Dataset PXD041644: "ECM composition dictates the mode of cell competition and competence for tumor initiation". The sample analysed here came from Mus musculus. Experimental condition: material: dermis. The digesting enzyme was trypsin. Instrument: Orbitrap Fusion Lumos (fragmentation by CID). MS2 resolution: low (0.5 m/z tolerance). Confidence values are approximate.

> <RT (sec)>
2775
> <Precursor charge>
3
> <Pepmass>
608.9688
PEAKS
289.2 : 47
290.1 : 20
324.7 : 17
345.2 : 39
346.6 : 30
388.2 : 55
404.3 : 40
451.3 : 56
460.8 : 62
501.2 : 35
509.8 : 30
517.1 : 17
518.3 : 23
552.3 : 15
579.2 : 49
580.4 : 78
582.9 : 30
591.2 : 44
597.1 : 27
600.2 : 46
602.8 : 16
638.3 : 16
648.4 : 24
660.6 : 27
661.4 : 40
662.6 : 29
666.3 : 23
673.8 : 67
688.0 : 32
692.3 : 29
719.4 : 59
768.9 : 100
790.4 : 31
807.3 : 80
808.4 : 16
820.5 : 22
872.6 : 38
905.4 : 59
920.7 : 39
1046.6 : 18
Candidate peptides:
  (tmtpro)-NC(cam)IDIDEC(cam)LVNR (99%)
PTMs: a TMTpro tag on the N-terminus, carbamidomethylation on C2 and carbamidomethylation on C8; Theoretical neutral mass: 1823.8831 Da; Intensity explained: 45%; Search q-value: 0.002; Organism: Mus musculus; Neutral mass: 1823.885 Da
Marked peaks: y2 (289.2), y3 (388.2), y4 (501.2), y5 (661.4), y6 (790.4), y7 (905.4), y8 2+ (509.8), b2 (579.2), b3 (692.3), b4 (807.3), b6 2+ (518.3), b7 2+ (582.9), b9 2+ (719.4), b10 2+ (768.9), b4 isotope (808.4)